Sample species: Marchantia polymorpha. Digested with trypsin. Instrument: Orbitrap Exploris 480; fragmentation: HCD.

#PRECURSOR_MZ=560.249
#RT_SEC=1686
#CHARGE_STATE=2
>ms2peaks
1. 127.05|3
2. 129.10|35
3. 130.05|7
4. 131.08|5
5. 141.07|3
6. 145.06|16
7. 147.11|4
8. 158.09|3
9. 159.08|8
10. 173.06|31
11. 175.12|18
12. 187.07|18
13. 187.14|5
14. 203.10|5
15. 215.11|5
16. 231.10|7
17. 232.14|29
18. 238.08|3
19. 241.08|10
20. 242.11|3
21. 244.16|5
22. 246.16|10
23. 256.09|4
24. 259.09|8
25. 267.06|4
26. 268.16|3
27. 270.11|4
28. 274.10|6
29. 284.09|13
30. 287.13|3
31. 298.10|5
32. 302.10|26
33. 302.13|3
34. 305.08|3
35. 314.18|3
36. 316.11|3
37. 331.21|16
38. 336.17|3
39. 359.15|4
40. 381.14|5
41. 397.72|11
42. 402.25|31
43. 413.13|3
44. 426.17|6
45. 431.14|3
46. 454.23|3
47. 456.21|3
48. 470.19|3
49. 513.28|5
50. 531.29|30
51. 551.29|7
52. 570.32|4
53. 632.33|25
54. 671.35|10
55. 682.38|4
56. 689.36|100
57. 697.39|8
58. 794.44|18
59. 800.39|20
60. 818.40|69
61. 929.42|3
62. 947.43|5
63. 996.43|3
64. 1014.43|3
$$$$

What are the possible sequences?
#1 DGEEGTEAVGR (confidence 0.99)

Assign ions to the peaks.
131.08,int GT-CO
141.07,int GT-H2O
145.06,a2
158.09,y1-NH3
159.08,int GT
173.06,b2
175.12,y1
187.07,int GE
203.10,int TE-CO
215.11,y2-NH3
231.10,int TE
232.14,y2
241.08,int EE-H2O
259.09,int EE
274.10,a3
284.09,b3-H2O
298.10,int GEE-H2O
302.10,b3
302.13,int TEA
314.18,y3-NH3
316.11,int GEE
331.21,y3
336.17,y7-H2O++
359.15,int GTEA
402.25,y4
413.13,b4-H2O
431.14,b4
513.28,y5-H2O
531.29,y5
632.33,y6
671.35,y7-H2O
689.36,y7
800.39,y8-H2O
818.40,y8
929.42,y9-H2O

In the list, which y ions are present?
y1, y2, y3, y4, y5, y6, y7 and y8.